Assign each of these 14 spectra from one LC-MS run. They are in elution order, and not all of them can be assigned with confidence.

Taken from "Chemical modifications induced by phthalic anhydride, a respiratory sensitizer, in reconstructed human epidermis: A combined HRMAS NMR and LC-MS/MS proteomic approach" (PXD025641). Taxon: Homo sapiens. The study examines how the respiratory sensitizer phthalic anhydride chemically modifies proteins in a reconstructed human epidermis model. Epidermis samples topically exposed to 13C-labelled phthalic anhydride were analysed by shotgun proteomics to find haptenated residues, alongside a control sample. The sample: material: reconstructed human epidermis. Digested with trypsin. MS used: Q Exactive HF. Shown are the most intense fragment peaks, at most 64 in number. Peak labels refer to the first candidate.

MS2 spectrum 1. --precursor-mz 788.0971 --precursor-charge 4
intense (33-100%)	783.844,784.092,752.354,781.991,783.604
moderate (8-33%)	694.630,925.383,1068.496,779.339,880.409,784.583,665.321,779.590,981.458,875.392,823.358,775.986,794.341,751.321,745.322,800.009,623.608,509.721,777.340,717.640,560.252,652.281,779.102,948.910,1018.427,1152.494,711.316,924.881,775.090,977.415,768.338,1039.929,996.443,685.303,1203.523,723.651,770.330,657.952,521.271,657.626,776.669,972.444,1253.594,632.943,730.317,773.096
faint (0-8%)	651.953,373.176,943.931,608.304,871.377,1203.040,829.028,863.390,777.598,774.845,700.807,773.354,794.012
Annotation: y(5) (521.271), y(6) (608.304), y(7) (665.321), y(8) (752.354), y(9) (880.409), y(10) (981.458), y(11) (1068.496), y(13) (1253.594), y(18)++ (875.392), y(19)++ (943.931), y(20)++ (972.444), y(22)+++ (711.316), y(24)++ (1152.494), y(25)++ (1203.040), b(5) (560.252), b(7)++ (373.176), b(10) (1018.427), b(10)++ (509.721), b(14)++ (700.807), b(19)++ (948.910), b(19)+++ (632.943), b(20)++ (977.415), b(20)+++ (651.953), b(21)+++ (694.630), b(22)+++ (723.651), b(24)+++ (800.009), b(25)+++ (829.028), y(9)-NH3 (863.390), y(17)-NH3++ (823.358), b(18)-H2O++ (871.377), precursor-H2O++++ (783.604), precursor-NH3++++ (783.844), b(20)+++ M+1 (652.281), precursor-NH3++++ M+1 (784.092)
Candidate: (+26.02)-HGTTHGQTGDTSGHSQSGHGQSTQSGSSTTGR
Confidence: possible
Neutral mass: 3148.359 Da

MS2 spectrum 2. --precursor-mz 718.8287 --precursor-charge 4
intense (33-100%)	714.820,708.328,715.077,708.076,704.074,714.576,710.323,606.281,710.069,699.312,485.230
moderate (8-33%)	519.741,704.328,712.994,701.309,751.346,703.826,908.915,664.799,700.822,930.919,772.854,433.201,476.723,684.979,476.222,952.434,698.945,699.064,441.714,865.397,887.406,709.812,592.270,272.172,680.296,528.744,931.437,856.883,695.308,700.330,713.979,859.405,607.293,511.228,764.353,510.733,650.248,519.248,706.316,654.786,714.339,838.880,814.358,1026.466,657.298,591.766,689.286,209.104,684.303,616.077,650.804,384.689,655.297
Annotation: y(5) (519.248), y(6) (606.281), y(15)++ (772.854), y(17)++ (865.397), y(18)++ (908.915), y(19)++ (952.434), b(7)++ (384.689), b(8)++ (441.714), b(9)++ (485.230), b(10)++ (528.744), b(13)++ (664.799), b(14)++ (700.330), b(24)+++ (814.358), y(15)-NH3++ (764.353), y(17)-NH3++ (856.883), b(7)-NH3 (751.346), b(8)-NH3++ (433.201), b(9)-H2O++ (476.222), b(9)-NH3++ (476.723), b(10)-H2O++ (519.741), b(12)-H2O++ (591.766), b(12)-NH3++ (592.270), precursor-H2O++++ (714.339), precursor-NH3++++ (714.576)
Candidate: SGTRHTQNSSSGQAASSHEQ(+0.98)ARSSAGER
Confidence: possible
Alternatives: SGTRHTQNSSSGQAASSHEQAR(+0.98)SSAGER, unlikely
Neutral mass: 2871.286 Da

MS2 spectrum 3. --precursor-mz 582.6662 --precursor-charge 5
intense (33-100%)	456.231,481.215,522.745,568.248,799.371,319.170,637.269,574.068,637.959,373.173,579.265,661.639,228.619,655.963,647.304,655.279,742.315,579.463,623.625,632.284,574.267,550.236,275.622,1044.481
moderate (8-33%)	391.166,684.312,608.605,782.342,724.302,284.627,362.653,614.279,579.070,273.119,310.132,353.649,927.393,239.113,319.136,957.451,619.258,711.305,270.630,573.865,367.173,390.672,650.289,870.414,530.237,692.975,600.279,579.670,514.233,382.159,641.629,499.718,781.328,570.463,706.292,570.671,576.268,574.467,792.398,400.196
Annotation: y(3) (319.170), y(4) (456.231), y(4)++ (228.619), b(2) (239.113), b(3) (367.173), b(4) (481.215), b(5) (568.248), b(5)++ (284.627), b(6) (655.279), b(7) (742.315), b(9) (927.393), b(10)++ (499.718), b(5)-H2O (550.236), b(5)-H2O++ (275.622), b(6)-H2O (637.269), b(6)-H2O++ (319.136), b(7)-H2O (724.302), b(7)-H2O++ (362.653), b(8)-H2O (781.328), b(8)-H2O++ (391.166), SGQ internal (273.119)
Candidate: HTQNSSSGQAASSHEQ(+0.98)ARSSAGERHGSR isolated at M+1
Confidence: likely
Alternatives: HTQNSSSGQAASSHEQARSSAGERHGSR isolated at M+2, unlikely
Neutral mass: 2908.295 Da (M+1 peak)

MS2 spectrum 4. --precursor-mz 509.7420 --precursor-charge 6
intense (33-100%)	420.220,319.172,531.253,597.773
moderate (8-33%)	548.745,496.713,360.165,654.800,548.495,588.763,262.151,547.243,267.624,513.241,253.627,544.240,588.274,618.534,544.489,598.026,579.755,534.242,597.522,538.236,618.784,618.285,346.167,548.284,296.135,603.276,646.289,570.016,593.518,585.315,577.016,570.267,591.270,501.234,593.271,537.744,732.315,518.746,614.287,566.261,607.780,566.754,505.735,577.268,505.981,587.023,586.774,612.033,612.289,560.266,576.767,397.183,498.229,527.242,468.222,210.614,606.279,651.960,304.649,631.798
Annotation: y(2) (262.151), y(3) (319.172), y(4) (420.220), y(4)++ (210.614), y(5) (548.284), b(3) (296.135), b(4) (397.183), b(5) (534.242), b(5)++ (267.624), b(7)++ (360.165), b(10)++ (496.713), y(5)-NH3 (531.253), b(11)-H2O++ (538.236)
Candidate: HGTTHGQTGDTTRHAHYHHGLTTQTGSR isolated at M+1
Confidence: probable
Alternatives: HGTTHGQTGDTTRHAHYHHGLTTQ(+0.98)TGSR, unlikely
Bond coverage: 9 of 27
Neutral mass: 3052.408 Da (M+1 peak)

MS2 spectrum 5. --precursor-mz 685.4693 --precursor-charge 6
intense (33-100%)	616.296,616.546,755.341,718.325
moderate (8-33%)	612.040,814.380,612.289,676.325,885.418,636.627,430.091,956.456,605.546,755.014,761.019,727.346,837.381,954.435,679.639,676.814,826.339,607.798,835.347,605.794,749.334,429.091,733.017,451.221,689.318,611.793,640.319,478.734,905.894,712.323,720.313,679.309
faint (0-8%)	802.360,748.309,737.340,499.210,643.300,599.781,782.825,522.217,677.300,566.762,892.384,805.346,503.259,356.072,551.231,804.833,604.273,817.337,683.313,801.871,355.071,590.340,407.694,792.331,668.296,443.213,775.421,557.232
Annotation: y(4) (503.259), y(5) (640.319), y(6) (727.346), y(7) (814.380), y(7)++ (407.694), y(8) (885.418), y(8)++ (443.213), y(9) (956.456), y(9)++ (478.734), y(12)++ (599.781), y(13)++ (643.300), y(15)++ (737.340), y(16)++ (801.871), y(17)++ (837.381), y(18)+++ (604.273), y(19)++ (954.435), y(19)+++ (636.627), y(21)+++ (689.318), y(22)+++ (718.325), b(15)-NH3++ (782.825), b(16)-NH3++ (826.339)
Candidate: SHHEDRAGHGHSADSSRQ(+0.98)SGTPHAETSSGGQAASSHEQAR isolated at M+2
Confidence: possible
Alternatives: SHHEDRAGHGHSADSSRQSGTPHAETSSGGQAASSHEQAR isolated at M+3, possible
Neutral mass: 4106.772 Da (M+2 peak)

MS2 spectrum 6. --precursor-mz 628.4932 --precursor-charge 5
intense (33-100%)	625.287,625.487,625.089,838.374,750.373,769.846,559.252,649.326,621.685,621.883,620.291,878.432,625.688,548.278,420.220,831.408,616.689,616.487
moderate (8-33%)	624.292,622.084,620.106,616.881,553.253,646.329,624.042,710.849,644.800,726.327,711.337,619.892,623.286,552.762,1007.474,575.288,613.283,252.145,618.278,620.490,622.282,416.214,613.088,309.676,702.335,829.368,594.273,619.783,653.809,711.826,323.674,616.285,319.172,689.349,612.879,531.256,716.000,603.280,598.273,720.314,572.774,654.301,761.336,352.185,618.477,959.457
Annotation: y(3) (319.172), y(4) (420.220), y(5) (548.278), y(6) (649.326), y(7) (750.373), y(8) (878.432), y(9) (1007.474), y(10)++ (572.774), y(12)++ (644.800), y(13)++ (726.327), y(14)++ (769.846), y(15)++ (838.374), y(15)+++ (559.252), b(7)++ (416.214), b(10)++ (552.762), b(11)++ (603.280), b(12)++ (653.809), y(5)-NH3 (531.256), y(14)-NH3++ (761.336), y(15)-H2O++ (829.368)
Candidate: HRITHGQ(+0.98)TGDTTRHSYSGHEQTTQTGSR isolated at M+1
Confidence: probable
Bond coverage: 16 of 27
Neutral mass: 3137.430 Da (M+1 peak)

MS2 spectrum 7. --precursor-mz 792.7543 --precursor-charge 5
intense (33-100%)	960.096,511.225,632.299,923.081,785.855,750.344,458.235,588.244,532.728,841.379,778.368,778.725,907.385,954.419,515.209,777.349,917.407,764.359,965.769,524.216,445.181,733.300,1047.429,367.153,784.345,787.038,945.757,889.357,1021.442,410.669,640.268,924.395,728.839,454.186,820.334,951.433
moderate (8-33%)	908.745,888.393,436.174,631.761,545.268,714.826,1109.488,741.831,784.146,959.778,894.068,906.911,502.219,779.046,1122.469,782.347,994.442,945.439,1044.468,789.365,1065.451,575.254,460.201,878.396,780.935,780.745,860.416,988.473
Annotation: y(4) (458.235), y(5) (545.268), y(6) (632.299), y(9) (988.473), y(13)++ (714.826), y(14)++ (750.344), y(15)++ (785.855), y(17)++ (878.396), y(18)++ (906.911), y(21)++ (1044.468), y(25)+++ (841.379), y(27)+++ (894.068), y(28)+++ (923.081), y(29)+++ (965.769), b(5) (460.201), b(8) (733.300), b(8)++ (367.153), b(9) (820.334), b(9)++ (410.669), b(10)++ (454.186), b(34)+++ (1109.488), y(14)-NH3++ (741.831), y(15)-NH3++ (777.349), b(10)-H2O (889.357), b(10)-H2O++ (445.181), b(21)-NH3++ (1021.442)
Candidate: AGHGHSADSSRQSGTPHAETSSGGQAASSHEQ(+0.98)ARSSPGER isolated at M+2
Confidence: probable
Bond coverage: 18 of 39
Neutral mass: 3958.735 Da (M+2 peak)

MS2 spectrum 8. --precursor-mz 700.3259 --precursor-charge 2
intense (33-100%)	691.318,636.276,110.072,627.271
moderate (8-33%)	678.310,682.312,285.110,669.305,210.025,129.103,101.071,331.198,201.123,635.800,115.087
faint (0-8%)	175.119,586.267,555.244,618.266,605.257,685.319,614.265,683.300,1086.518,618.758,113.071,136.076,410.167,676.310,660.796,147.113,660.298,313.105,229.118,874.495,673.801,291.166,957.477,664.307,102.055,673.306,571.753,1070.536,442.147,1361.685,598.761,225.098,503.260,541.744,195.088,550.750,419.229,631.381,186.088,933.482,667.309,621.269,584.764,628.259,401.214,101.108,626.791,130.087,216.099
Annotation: y(1) (147.113), y(3) (291.166), y(4) (419.229), y(6) (631.381), y(10)++ (550.750), y(11)++ (586.267), y(12)++ (635.800), b(2) (229.118), y(1)-H2O (129.103), y(1)-NH3 (130.087), y(4)-H2O (401.214), y(10)-H2O++ (541.744), y(12)-H2O++ (626.791), a(1) (102.055), a(2) (201.123), precursor-H2O++ (691.318), imm Q (101.071), imm K (101.108)
Candidate: EVATNSELVQSGK plus a potassium ion in place of a proton (+37.956 Da), site not determined
Confidence: likely
Neutral mass: 1398.637 Da

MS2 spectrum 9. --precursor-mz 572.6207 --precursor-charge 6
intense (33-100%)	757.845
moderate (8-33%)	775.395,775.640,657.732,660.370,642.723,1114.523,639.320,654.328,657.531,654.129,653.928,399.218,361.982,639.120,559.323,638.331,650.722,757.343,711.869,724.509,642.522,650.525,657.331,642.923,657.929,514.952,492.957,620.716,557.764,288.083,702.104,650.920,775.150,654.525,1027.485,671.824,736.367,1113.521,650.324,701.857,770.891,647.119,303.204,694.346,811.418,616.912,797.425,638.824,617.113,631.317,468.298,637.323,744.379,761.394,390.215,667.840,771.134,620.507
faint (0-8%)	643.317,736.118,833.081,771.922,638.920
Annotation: y(3) (303.204), y(6) (559.323), y(7) (660.370), y(8) (797.425), y(8)++ (399.218), y(13)++ (638.331), y(14)++ (711.869), y(18)+++ (637.323), y(23)+++ (833.081), y(8)-H2O++ (390.215)
Candidate: FGQGVHHGLSEGWKETEKFGQGVHHTAGQVGK isolated at M+1
Confidence: probable
Bond coverage: 8 of 31
Neutral mass: 3429.681 Da (M+1 peak)

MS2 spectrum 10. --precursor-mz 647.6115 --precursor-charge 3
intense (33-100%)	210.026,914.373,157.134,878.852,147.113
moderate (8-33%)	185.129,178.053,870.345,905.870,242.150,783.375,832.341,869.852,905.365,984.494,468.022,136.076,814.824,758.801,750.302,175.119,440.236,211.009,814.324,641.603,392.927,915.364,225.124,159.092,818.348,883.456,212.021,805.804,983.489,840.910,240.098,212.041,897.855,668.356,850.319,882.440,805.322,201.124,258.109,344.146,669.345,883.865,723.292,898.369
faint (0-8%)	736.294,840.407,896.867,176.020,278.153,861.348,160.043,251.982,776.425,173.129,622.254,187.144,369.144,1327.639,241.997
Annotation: y(1) (147.113), y(2) (278.153), y(12)++ (750.302), y(13)++ (814.324), y(14)++ (878.852), y(15)++ (914.373), b(2) (185.129), b(10)++ (622.254), b(12)++ (723.292), b(13)++ (758.801), b(14)++ (832.341), b(15)++ (897.855), y(13)-H2O++ (805.322), y(14)-H2O++ (869.852), y(14)-NH3++ (870.345), y(15)-H2O++ (905.365), b(7)-H2O (818.348), a(2) (157.134), precursor-H2O+++ (641.603), EQ-H2O internal (240.098), EQ internal (258.109), imm Y (136.076), y(13)++ M+1 (814.824), y(15)-H2O++ M+1 (905.870)
Candidate: LAEQAERYEDMAAFMK with a calcium ion in place of two protons (+37.947 Da) (unlocalised)
Confidence: probable
Neutral mass: 1939.813 Da

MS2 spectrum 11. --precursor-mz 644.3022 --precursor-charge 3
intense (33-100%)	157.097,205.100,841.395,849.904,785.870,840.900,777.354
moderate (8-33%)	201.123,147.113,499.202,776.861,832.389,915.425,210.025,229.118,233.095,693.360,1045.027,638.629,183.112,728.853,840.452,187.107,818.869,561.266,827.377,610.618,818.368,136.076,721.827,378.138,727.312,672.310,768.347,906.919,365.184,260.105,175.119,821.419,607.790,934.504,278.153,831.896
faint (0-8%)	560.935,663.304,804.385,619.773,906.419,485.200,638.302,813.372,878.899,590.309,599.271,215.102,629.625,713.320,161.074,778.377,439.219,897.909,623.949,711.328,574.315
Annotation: y(1) (147.113), y(2) (278.153), y(3) (365.184), y(6) (693.360), y(7) (821.419), y(8) (934.504), y(11)++ (672.310), y(12)++ (728.853), y(13)++ (785.870), y(14)++ (849.904), y(15)++ (915.425), y(15)+++ (610.618), b(2) (233.095), y(7)-NH3 (804.385), y(11)-H2O++ (663.304), y(13)-NH3++ (777.354), y(14)-H2O++ (840.900), y(14)-NH3++ (841.395), y(15)-H2O++ (906.419), y(15)-NH3++ (906.919), a(2) (205.100), precursor-H2O+++ (638.302), precursor-NH3+++ (638.629), LS-H2O internal (183.112), LS internal (201.123), MQ internal (260.105)
Candidate: TMQNLEIELQSQLSMK with a calcium ion in place of two protons (+37.947 Da) (unlocalised)
Confidence: probable
Neutral mass: 1929.885 Da

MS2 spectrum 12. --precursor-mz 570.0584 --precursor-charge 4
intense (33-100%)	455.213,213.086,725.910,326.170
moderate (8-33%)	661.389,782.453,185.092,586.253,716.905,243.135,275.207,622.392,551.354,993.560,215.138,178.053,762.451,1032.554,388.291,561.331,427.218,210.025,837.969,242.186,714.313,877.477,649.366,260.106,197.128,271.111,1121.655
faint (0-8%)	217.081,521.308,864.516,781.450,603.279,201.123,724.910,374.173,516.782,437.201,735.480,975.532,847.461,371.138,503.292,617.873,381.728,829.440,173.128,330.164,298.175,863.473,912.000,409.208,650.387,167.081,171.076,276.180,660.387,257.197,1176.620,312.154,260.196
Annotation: y(2) (275.207), y(3) (388.291), y(4) (551.354), y(4)++ (276.180), y(5) (622.392), y(6) (735.480), y(7) (864.516), y(8) (993.560), y(9) (1121.655), y(9)++ (561.331), y(10)++ (617.873), y(11)++ (661.389), y(12)++ (725.910), y(13)++ (782.453), y(15)++ (912.000), b(2) (213.086), b(3) (326.170), b(4) (455.213), b(5) (586.253), b(6) (714.313), y(2)-H2O (257.197), y(12)-H2O++ (716.905), y(14)-NH3++ (837.969), b(4)-H2O (437.201), a(2) (185.092), a(3) (298.175), a(4) (427.218), SL-CO internal (173.128), SL internal (201.123), LE-CO internal (215.138), ES internal (217.081), LK internal (242.186), LE internal (243.135), MQ internal (260.106), IES-H2O internal (312.154), IES internal (330.164), LEM internal (374.173)
Candidate: (+26.02)-ADLEMQIESLKEELAYLKK
Confidence: probable
Bond coverage: 16 of 18
Neutral mass: 2276.204 Da

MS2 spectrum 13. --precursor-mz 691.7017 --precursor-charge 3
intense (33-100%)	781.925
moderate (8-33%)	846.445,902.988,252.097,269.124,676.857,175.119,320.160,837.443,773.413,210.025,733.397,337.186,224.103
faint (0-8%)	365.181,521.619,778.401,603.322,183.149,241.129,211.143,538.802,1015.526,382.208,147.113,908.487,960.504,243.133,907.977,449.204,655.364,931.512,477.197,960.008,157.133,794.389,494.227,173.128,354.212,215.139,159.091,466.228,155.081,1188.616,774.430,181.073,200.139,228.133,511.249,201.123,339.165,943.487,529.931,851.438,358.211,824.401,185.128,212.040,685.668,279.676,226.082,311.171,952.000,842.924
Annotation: y(1) (175.119), y(4)++ (279.676), y(8)++ (538.802), y(9)++ (603.322), y(10)++ (676.857), y(11)++ (733.397), y(12)++ (781.925), y(13)++ (846.445), y(14)++ (902.988), y(15)++ (960.008), b(1) (155.081), b(2) (269.124), b(3) (382.208), b(4) (511.249), y(5)-NH3 (655.364), y(7)-NH3 (931.512), y(9)-NH3 (1188.616), y(12)-NH3++ (773.413), y(13)-H2O++ (837.443), b(2)-NH3 (252.097), b(3)-NH3 (365.181), b(4)-NH3 (494.227), a(2) (241.129), a(3) (354.212), PL-CO internal (183.149), NL-CO internal (200.139), PL internal (211.143), LE-CO internal (215.139), NL internal (228.133), LE internal (243.133), PLF internal (358.211), y(15)++ M+1 (960.504)
Candidate: (+26.02)-QNLEPLFEQYINNLRR
Confidence: probable
Bond coverage: 10 of 15
Neutral mass: 2072.083 Da

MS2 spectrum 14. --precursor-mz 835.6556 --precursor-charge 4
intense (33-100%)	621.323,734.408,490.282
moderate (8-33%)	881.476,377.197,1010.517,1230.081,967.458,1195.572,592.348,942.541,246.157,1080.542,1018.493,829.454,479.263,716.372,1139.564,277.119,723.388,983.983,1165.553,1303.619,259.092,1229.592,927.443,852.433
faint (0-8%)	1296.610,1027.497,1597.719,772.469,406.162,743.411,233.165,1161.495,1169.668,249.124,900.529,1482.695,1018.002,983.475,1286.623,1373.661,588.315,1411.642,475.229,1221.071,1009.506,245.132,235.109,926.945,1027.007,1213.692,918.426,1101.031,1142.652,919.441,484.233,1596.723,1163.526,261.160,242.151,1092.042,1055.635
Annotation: y(2) (246.157), y(3) (377.197), y(4) (490.282), y(5) (621.323), y(6) (734.408), y(7) (881.476), y(8) (1010.517), y(9) (1139.564), y(10) (1286.623), y(11) (1373.661), b(4) (479.263), b(5) (592.348), b(6) (723.388), b(7) (852.433), b(8) (967.458), b(8)++ (484.233), b(9) (1080.542), b(10) (1195.572), b(11) (1296.610), b(12) (1411.642), b(13) (1482.695), b(14) (1597.719), b(16)++ (927.443), b(17)++ (983.983), b(18)++ (1027.497), b(19)++ (1101.031), b(20)++ (1165.553), b(21)++ (1230.081), b(22)++ (1303.619), b(8)-H2O++ (475.229), b(16)-H2O++ (918.426), b(18)-H2O++ (1018.493), b(21)-H2O++ (1221.071), FI-CO internal (233.165), SF internal (235.109), QL internal (242.151), IM internal (245.132), FE-CO internal (249.124), EE internal (259.092), FI internal (261.160), FE internal (277.119), FEE internal (406.162)
Candidate: VIEHIMEDLDTN(+0.98)ADKQLSFEEFIMLMAR
Confidence: probable
Alternatives: VIEHIMEDLDTNADKQ(+0.98)LSFEEFIMLMAR, unlikely
Bond coverage: 22 of 27
Neutral mass: 3338.593 Da